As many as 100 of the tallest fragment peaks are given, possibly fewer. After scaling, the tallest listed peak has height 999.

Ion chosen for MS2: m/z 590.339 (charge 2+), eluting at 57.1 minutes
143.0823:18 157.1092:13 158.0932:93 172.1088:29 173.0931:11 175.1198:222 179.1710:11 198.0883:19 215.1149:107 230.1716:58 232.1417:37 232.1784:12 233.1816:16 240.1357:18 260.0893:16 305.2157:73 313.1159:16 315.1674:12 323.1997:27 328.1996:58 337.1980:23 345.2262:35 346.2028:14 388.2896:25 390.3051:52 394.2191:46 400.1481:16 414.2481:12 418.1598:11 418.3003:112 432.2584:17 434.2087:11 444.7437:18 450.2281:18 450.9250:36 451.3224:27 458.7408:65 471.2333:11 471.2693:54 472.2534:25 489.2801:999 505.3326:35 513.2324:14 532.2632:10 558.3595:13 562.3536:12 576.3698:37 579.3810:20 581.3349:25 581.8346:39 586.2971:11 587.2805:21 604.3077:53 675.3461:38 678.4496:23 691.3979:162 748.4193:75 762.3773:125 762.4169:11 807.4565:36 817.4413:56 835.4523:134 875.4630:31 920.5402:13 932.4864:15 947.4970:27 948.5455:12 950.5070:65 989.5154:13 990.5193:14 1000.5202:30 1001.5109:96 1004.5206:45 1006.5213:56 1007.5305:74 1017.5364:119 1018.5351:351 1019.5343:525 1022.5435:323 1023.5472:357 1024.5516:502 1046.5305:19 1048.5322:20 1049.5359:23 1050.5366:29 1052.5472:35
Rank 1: (tmtpro)-LSADGSLGR [99%]
Calculated monoisotopic mass: 1178.6580 Da
Intensity explained: 45%
Backbone bonds with an ion: 8 of 8
From protein: Ras and Rab interactor 1 (Rin1, Q921Q7)
Protein positions: 445-453
Neutral mass: 1178.663 Da
Peak annotations:
175.1198  y1
232.1417  y2
345.2262  y3
432.2584  y4
489.2801  y5
604.3077  y6
675.3461  y7
762.3773  y8
418.3003  b1
505.3326  b2
576.3698  b3
691.3979  b4
748.4193  b5
835.4523  b6
948.5455  b7
157.1092  y1-H2O
158.0932  y1-NH3
215.1149  y2-NH3
328.1996  y3-NH3
414.2481  y4-H2O
471.2693  y5-H2O
472.2534  y5-NH3
586.2971  y6-H2O
587.2805  y6-NH3
558.3595  b3-H2O
817.4413  b6-H2O
390.3051  a1
807.4565  a6
920.5402  a7
581.3349  parent-H2O++
260.0893  internal DGS
315.1674  internal GSLG
305.2157  intact tag

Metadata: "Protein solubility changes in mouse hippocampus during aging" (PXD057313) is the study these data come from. In terms of species, the sample is from Mus musculus. Sample details: run type: fraction series; material: hippocampus; fraction: 40. Proteins were cut into peptides with trypsin. Instrument: Orbitrap Exploris 480; fragmentation: HCD.